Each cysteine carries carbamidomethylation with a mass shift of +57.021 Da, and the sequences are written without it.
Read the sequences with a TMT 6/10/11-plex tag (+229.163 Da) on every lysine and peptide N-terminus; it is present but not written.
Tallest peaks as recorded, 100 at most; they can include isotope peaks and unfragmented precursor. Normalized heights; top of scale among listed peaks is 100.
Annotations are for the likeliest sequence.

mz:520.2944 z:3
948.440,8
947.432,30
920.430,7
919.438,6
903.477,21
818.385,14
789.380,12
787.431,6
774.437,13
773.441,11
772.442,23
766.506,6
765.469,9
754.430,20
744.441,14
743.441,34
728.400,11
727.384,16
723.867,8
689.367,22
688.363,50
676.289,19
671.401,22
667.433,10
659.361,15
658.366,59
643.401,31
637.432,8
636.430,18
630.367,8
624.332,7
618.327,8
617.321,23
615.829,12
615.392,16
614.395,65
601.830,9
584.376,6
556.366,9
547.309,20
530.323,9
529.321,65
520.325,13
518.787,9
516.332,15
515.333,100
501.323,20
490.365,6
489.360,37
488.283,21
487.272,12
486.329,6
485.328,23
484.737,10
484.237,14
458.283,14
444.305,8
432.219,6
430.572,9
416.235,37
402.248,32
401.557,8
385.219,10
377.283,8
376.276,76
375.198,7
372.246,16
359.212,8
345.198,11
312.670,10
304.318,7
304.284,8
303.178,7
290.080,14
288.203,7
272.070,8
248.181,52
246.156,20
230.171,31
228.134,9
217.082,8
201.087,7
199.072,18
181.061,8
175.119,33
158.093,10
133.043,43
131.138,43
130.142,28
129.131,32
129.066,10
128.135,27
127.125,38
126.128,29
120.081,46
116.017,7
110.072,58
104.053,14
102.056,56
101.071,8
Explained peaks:
- 102.056: immonium E
- 126.128: tag reporter
- 127.125: tag reporter
- 128.135: tag reporter
- 129.131: tag reporter
- 130.142: tag reporter
- 131.138: tag reporter
- 158.093: y1-NH3
- 175.119: y1
- 230.171: whole tag
- 246.156: y2
- 372.246: b2
- 375.198: y3
- 485.328: b3
- 486.329: b3 M+1
- 488.283: y4
- 617.321: y5
- 618.327: y5 M+1
- 688.363: y6
- 689.367: y6 M+1
- 744.441: a6
- 754.430: b6-H2O
- 772.442: b6
- 773.441: b6 M+1
- 787.431: y7
Candidate: AALEGTVAEIEAR
How sure: very strong, 99%
Alternative assignments: none in contention
PTMs: only the fixed ones
Formula: C64[13C]4H116N17[15N]O23
Monoisotopic mass: 1557.8565 Da
Intensity explained: 30%
From protein: Keratin, type I cytoskeletal 19 (Krt19, Q63279)
Position in protein: 321-333
Probable co-eluting peptide: EGIECEVINLR, charge 3, m/z 520.95; its peaks: y2 288.203, y3 402.248, b2 416.235, y4 515.333, b3 529.321, y5 614.395, b4 658.366, y6 743.441, y7 903.477, b6 947.432

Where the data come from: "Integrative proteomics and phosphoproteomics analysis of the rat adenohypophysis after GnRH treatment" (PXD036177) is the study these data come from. The sample derives from Rattus norvegicus. Proteolytic enzyme: trypsin. How were the spectra acquired? On Q Exactive HF, using HCD.